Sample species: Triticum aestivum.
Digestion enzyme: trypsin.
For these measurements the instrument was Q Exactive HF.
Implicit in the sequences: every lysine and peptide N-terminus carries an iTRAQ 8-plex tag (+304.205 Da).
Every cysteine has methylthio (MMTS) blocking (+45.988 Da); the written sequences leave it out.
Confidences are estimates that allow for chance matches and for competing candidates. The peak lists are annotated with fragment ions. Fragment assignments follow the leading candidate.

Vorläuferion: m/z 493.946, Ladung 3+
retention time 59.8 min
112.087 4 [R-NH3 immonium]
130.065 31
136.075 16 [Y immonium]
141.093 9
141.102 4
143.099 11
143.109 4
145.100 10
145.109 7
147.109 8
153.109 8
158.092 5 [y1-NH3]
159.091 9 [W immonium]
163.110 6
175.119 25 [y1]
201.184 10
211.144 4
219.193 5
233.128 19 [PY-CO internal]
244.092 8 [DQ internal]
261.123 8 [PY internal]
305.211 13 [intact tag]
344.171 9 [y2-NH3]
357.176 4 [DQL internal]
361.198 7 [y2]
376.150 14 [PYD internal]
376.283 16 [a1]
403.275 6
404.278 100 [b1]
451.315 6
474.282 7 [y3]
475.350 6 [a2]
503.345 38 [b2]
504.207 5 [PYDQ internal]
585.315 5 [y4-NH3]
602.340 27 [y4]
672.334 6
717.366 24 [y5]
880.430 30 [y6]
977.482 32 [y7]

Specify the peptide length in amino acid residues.
Residue count: 9.

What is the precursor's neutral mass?
1478.816 Da, found by subtracting 1.00728 from the m/z and multiplying the difference by 3.

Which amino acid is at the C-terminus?
The residue is arginine (R).

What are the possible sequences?
VVPYDQLWR
Reliability: 99%

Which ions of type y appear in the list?
y1, y2, y3, y4, y5, y6 and y7.